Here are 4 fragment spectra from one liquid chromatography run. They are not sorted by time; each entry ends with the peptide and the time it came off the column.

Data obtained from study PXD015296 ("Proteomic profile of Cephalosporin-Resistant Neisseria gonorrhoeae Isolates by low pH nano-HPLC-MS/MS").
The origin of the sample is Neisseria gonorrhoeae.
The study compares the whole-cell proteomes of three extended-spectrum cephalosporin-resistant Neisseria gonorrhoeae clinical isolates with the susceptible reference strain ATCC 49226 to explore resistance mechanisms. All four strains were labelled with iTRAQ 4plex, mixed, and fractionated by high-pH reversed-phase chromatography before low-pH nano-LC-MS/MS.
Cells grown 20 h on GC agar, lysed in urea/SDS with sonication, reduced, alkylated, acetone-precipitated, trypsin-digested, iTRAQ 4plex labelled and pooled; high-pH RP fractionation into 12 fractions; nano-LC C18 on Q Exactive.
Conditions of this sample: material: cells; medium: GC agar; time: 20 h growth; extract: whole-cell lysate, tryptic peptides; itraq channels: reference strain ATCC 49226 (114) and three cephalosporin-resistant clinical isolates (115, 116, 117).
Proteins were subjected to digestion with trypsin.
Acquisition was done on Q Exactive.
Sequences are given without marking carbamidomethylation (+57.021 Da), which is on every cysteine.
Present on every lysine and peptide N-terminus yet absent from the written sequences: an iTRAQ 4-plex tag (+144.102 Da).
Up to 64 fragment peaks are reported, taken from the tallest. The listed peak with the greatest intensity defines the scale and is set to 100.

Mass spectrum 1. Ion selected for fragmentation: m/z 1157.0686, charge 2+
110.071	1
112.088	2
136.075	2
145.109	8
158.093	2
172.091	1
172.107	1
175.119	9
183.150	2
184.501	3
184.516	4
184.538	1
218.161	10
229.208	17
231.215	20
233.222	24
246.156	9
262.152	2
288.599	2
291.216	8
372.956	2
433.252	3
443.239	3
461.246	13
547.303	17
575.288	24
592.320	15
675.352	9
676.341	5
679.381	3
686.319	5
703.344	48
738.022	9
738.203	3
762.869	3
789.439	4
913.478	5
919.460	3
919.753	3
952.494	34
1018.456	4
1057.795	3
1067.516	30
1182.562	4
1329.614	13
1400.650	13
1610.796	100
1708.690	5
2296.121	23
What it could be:
  TSQNQPLAFDDYLEMLQR (confidence 0.99)
Assigned peaks: 1610.796 y13, 703.344 b5, 952.494 y7, 1067.516 y8, 575.288 b4, 547.303 y4, 461.246 b3, 1400.650 y11, 1329.614 y10, 218.161 a1, 246.156 b1, 175.119 y1, 675.352 a5, 145.109 cleaved tag, 686.319 b5-NH3, 913.478 b7, 676.341 y5, 1182.562 y9, 789.439 y6, 433.252 a3, 443.239 b3-H2O, 112.088 Imm-R-NH3, 136.075 Imm-Y, 158.093 y1-NH3
Retention time: 97.7 min

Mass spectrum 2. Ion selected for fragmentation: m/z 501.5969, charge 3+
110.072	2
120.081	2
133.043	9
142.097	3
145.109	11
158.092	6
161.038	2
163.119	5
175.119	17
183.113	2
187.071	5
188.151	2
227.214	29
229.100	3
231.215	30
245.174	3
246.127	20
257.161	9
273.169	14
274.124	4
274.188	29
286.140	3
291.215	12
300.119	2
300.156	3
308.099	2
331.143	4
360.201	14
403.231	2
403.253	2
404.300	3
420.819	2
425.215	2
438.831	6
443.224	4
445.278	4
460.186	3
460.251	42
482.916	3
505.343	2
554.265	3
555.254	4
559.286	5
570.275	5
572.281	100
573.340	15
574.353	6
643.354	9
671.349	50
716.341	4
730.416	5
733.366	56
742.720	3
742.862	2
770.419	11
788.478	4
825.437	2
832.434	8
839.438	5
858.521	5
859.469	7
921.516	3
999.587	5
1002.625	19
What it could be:
  QSPDVVCIGEVR (confidence 0.99)
Assigned peaks: 572.281 b4, 733.366 y6, 671.349 b5, 460.251 y4, 274.188 y2, 246.127 CI-CO internal, 175.119 y1, 573.340 y5, 360.201 b2, 273.169 b1, 145.109 cleaved tag, 770.419 b6, 643.354 a5, 133.043 Imm-C(cam), 257.161 y2-NH3, 832.434 y7, 158.092 y1-NH3, 187.071 GE internal, 443.224 y4-NH3, 555.254 b4-NH3, 274.124 CI internal, 331.143 CIG internal, 716.341 y6-NH3, 245.174 a1, 554.265 b4-H2O, 286.140 GEV internal, 300.156 IGE internal, 460.186 CIGE internal, 403.231 y3, 300.119 SPD internal
Retention time: 50.8 min

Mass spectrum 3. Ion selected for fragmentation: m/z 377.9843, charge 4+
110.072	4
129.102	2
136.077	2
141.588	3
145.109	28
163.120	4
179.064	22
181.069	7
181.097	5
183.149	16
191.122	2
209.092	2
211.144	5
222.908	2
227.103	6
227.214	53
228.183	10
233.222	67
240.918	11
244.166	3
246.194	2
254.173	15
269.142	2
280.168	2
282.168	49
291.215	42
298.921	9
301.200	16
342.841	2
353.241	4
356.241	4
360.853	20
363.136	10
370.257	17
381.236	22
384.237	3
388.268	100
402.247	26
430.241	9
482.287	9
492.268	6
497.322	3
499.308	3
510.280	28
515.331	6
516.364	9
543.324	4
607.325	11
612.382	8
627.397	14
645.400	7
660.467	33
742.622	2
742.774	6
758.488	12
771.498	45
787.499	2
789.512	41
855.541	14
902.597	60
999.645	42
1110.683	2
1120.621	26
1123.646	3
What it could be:
  HVEPLEKPK (confidence 0.99)
Assigned peaks: 388.268 y2, 902.597 y5, 282.168 b1, 771.498 y4-H2O, 999.645 y6, 291.215 y1, 789.512 y4, 660.467 y3, 510.280 b3, 145.109 cleaved tag, 402.247 EK internal, 381.236 b2, 370.257 y2-H2O, 183.149 PL-CO internal, 254.173 a1, 482.287 a3, 612.382 PLEK internal, 227.103 EP internal, 515.331 LEK internal, 492.268 b3-H2O, 211.144 PL internal, 110.072 Imm-H, 353.241 a2, 141.588 b1(2+), 384.237 EK-H2O internal, 497.322 LEK-H2O internal, 1110.683 y7-H2O, 209.092 EP-H2O internal, 191.122 b2(2+)
Retention time: 25.6 min

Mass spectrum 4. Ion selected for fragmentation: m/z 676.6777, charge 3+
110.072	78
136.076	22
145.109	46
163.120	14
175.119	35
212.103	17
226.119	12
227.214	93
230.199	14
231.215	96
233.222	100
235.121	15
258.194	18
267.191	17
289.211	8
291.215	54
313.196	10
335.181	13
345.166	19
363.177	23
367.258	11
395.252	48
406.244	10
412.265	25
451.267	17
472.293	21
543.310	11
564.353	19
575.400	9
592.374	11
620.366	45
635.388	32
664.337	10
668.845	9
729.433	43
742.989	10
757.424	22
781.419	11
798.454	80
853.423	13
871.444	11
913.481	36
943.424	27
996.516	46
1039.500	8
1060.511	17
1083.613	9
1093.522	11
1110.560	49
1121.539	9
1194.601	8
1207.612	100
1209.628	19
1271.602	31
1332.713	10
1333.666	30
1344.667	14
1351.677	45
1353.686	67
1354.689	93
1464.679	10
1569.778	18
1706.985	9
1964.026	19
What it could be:
  LHPQHPNM[+15.9949]DYALYLR (confidence 0.99)
Assigned peaks: 1207.612 y10-CH4SO, 798.454 y6, 110.072 Imm-H, 1110.560 y9-CH4SO, 395.252 b2, 145.109 cleaved tag, 996.516 y8-CH4SO, 620.366 b4, 729.433 a5, 913.481 y7, 175.119 y1, 635.388 y5, 1271.602 y10, 363.177 HPQ internal, 757.424 b5, 136.076 Imm-Y, 564.353 y4, 1569.778 y13-CH4SO, 258.194 b1, 1060.511 y8, 451.267 y3, 230.199 a1, 1344.667 y11-CH4SO, 367.258 a2, 781.419 y6-NH3, 1464.679 b11
Retention time: 55.8 min